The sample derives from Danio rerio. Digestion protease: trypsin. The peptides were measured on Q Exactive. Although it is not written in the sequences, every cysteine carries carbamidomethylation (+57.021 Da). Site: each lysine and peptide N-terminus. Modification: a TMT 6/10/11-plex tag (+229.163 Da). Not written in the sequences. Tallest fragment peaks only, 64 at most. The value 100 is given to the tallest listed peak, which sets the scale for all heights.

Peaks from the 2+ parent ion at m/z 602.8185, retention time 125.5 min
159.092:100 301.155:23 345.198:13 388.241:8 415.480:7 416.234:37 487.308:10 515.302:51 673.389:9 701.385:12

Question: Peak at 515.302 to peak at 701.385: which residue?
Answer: The gap is 186.083, which matches tryptophan (W), residue mass 186.079.

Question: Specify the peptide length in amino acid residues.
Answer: The peptide has 7 residues.

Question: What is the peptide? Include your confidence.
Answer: DAVWWWL [95%]

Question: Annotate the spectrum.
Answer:
mz,ion
159.092,immonium W
345.198,b1
388.241,a2
416.234,b2
487.308,a3
515.302,b3
673.389,a4
701.385,b4